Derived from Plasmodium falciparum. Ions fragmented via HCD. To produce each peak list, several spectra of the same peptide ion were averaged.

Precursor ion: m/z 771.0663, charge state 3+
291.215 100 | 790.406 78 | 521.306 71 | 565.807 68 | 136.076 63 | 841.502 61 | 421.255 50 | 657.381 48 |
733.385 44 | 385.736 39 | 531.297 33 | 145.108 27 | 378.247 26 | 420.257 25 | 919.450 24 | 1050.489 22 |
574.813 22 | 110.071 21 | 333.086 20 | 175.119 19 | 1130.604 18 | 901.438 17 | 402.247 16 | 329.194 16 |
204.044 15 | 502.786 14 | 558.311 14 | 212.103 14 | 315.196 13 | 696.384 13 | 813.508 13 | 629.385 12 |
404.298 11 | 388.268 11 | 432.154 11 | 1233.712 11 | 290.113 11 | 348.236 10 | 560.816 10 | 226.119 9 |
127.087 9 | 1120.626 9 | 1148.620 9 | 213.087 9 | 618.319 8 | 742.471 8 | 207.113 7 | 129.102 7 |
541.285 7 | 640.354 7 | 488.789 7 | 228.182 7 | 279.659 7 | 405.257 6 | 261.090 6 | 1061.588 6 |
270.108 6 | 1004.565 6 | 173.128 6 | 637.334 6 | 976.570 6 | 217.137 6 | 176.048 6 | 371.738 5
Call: (+144.10)-RDAAVLAYGSIMEGPDTEK(+144.10)
Certainty: 99%
Share of listed intensity explained: 76%
Backbone bonds with an ion: 14 of 18
Stretches of unproven order: R1-A4, P15-D16
Fragment ions:
291.215: y1
790.406: y6
521.306: y3
565.807: b10-H2O(2+)
136.076: immonium Y
841.502: b7
421.255: b7(2+)
657.381: b5
733.385: y5
385.736: b6(2+)
531.297: b9(2+)
145.108: intact tag
420.257: y2
919.450: y7
1050.489: y8
574.813: b10(2+)
1130.604: b10-H2O
901.438: y7-H2O
402.247: y2-H2O
329.194: b5(2+)
502.786: b8(2+)
558.311: b4
813.508: a7
629.385: a5
1120.626: a10
1148.620: b10
213.087: internal-PD
618.319: y4-H2O
541.285: b4-NH3
640.354: b5-NH3
279.659: b4(2+)
261.090: internal-ME
1061.588: b9
270.108: internal-GPD
1004.565: b8
976.570: a8